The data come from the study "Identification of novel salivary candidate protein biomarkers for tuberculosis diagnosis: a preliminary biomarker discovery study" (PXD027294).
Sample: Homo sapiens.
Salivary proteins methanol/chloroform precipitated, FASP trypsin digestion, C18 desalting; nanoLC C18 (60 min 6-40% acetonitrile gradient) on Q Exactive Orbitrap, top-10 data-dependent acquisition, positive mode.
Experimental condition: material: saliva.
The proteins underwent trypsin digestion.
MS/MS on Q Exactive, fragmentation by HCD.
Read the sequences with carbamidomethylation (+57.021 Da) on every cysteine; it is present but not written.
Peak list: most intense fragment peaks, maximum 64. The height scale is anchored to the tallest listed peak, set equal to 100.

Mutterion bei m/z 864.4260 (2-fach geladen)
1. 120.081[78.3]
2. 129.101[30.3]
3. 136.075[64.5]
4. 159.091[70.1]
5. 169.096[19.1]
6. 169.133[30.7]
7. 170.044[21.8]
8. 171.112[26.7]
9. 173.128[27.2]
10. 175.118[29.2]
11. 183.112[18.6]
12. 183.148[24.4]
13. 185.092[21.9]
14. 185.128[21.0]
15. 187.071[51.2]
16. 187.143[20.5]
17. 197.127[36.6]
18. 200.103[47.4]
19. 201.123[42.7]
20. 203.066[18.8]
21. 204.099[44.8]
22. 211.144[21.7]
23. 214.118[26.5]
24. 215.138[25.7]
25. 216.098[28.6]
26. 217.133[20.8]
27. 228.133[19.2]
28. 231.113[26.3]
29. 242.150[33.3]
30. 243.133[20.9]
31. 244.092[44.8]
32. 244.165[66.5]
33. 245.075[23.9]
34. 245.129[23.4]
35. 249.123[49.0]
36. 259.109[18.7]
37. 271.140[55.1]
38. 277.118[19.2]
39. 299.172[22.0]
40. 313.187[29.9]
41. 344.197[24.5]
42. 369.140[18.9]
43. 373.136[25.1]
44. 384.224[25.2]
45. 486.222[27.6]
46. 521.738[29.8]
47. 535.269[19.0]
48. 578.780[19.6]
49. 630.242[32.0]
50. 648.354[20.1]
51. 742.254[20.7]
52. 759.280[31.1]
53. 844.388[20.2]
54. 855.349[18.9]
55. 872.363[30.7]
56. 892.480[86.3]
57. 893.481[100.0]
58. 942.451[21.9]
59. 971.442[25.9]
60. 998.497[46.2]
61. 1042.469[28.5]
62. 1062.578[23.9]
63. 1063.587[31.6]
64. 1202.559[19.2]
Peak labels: y2-NH3 = 187.071, y2 = 204.099, a2 = 216.098, b2 = 244.092, b3 = 373.136, b6 = 630.242, b7-NH3 = 742.254, b7 = 759.280, b8-NH3 = 855.349, b8 = 872.363, b9 = 971.442, b10 = 1042.469
Sequence: NEEDAAELVALAQAVNA, very strong
Formula: C72H118N20O29 | Theoretical neutral mass: 1726.8374 Da | Cleavages seen: 8 of 16 | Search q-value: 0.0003 | From protein: Ubiquitin-like modifier-activating enzyme 1 (UBA1, P22314) | Measured neutral mass: 1726.837 Da